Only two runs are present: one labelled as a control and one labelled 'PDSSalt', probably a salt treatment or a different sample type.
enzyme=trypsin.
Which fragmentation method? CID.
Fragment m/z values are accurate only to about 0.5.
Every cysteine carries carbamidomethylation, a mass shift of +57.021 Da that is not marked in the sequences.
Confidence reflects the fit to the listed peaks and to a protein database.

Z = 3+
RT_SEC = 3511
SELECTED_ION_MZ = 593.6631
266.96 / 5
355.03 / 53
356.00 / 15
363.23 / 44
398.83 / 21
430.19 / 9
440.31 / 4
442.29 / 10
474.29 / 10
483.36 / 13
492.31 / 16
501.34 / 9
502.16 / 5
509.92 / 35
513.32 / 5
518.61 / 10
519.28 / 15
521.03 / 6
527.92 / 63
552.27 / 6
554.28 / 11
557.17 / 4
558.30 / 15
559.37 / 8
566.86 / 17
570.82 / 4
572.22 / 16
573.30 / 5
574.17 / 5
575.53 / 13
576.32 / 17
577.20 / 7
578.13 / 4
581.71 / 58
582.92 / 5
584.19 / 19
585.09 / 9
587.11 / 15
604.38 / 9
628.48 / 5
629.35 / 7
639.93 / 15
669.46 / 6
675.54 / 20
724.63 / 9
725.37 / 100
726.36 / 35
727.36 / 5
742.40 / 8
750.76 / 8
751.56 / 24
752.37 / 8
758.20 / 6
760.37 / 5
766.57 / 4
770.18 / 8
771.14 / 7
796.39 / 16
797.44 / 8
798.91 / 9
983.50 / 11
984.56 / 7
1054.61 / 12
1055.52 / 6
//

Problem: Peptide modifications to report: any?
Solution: The answer is no.

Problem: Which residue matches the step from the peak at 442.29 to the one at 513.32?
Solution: Measured gap 71.03 versus residue mass 71.04: a match to alanine (A).

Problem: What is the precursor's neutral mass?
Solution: The calculation (m/z − 1.00728) × 3 returns 1777.967 Da.

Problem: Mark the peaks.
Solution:
442.29,y4
513.32,y5 +A
725.37,y7 +PD
363.23,y7²⁺
796.39,y8 +A
398.83,y8²⁺
604.38,y13²⁺
639.93,y14²⁺ +A
675.54,y15²⁺ +A
760.37,y17²⁺ +AV
430.19,b5
501.34,b6 +A
572.22,b7 +A
629.35,b8 +G
742.40,b9 +L
983.50,b12 +GAI
492.31,b12²⁺
1054.61,b13 +A
527.92,b13²⁺
669.46,b16²⁺ +PDA
751.56,y17-H2O²⁺
554.28,b7-H2O
483.36,b12-H2O²⁺ or b6-H2O
576.32,b14²⁺ or y12²⁺
573.30,b7 M+1
726.36,y7 M+1
797.44,y8 M+1
984.56,b12 M+1
1055.52,b13 M+1

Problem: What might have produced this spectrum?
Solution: ASTAVAAGLGAIAPDAPAVR [confident]

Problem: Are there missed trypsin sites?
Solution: There are none.

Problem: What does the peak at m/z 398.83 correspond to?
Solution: The peak at m/z 398.83 belongs to y8²⁺, i.e. the last 8 residues (APDAPAVR), charge 2+.

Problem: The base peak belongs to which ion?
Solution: m/z 725.37 is labelled y7, which refers to the last 7 residues (PDAPAVR), charge 1+.